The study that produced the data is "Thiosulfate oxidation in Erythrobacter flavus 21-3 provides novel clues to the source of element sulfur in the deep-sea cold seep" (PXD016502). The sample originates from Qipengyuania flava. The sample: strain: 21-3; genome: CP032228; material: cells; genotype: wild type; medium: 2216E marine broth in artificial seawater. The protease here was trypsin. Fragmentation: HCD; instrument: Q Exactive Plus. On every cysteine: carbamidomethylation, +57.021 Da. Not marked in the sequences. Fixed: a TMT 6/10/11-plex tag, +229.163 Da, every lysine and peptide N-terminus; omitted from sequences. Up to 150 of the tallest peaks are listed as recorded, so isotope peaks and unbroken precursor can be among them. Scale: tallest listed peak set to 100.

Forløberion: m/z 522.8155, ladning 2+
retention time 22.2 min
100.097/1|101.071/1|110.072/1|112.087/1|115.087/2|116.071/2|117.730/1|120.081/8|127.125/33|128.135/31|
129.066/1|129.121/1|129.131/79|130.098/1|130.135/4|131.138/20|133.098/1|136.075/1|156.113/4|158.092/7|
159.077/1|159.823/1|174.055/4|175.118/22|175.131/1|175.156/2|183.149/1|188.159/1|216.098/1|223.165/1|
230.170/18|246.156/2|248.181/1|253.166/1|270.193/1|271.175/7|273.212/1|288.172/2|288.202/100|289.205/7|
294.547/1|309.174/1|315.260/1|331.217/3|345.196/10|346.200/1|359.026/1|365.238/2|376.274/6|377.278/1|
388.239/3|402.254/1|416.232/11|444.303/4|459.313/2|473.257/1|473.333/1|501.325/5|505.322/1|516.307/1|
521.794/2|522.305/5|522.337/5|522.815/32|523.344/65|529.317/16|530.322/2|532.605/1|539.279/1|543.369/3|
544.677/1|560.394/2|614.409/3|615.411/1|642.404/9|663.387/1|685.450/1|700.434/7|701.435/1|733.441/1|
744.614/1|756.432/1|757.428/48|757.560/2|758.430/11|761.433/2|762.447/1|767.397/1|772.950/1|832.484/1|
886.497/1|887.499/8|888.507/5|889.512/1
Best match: DALLDLR
Probability correct: 98%
Formula: C43[13C]4H82N11[15N]O14; Theoretical neutral mass: 1043.6178 Da; Intensity explained: 72%; Bonds covered: 6 of 6; Measured neutral mass: 1043.616 Da
Ion assignments:
immonium R-NH3 112.087
reporter 127.125
reporter 128.135
reporter 129.131
reporter 130.135
reporter 131.138
y1-NH3 158.092
y1 175.118
whole tag 230.170
y2-H2O 270.193
y2-NH3 271.175
y2 288.202
y2+i 289.205
b1 345.196
b1+i 346.200
a2 388.239
b2 416.232
a3 501.325
y4 516.307
p^2 522.815
b3 529.317
b3+i 530.322
a4 614.409
a4+i 615.411
b4 642.404
y6 700.434
y6+i 701.435
b5 757.428
b5+i 758.430